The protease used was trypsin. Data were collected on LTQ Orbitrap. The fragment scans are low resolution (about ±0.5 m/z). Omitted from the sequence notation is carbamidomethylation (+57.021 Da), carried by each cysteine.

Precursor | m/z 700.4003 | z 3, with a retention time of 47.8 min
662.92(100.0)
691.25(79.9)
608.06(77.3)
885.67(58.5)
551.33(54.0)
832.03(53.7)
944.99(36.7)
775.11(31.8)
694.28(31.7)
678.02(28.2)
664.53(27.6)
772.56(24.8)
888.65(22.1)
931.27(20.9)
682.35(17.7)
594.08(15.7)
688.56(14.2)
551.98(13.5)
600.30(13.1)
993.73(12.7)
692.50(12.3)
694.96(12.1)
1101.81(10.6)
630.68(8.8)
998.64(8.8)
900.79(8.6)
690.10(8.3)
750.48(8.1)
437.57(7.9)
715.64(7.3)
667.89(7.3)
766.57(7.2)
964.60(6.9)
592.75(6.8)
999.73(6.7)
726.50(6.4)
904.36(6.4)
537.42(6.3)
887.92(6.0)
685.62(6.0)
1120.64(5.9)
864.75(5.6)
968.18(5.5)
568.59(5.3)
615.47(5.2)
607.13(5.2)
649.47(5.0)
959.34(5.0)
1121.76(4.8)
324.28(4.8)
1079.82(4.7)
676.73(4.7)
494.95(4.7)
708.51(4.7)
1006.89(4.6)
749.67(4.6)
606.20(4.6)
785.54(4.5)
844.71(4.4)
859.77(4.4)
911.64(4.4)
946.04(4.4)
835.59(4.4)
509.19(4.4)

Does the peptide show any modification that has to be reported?
No, there is none to report.

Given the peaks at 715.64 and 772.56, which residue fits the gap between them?
They sit 56.92 apart, and that matches glycine (G) (residue mass 57.02).

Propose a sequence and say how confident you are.
IPIINPSTQHIIGDIPAATK - almost certain

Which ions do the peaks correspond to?
b3 at 324.28 | b4 at 437.57 | b10++ or b5 at 551.33 | y11++ at 568.59 | y6 at 600.30 | b11++ at 608.06 | y18+++ or b6-H2O at 630.68 | y19+++ at 662.92 | b12++ at 664.53 | y7 at 715.64 | y14++ at 726.50 | b14++ at 750.48 | y8 at 772.56 | y15++ at 775.11 | y16++ at 832.03 | y9 at 885.67 | y17++ at 888.65 | y18++ at 944.99 | b9 at 964.60 | y19++ at 993.73 | y10 at 998.64 | y10 isotope at 999.73 | b10 at 1101.81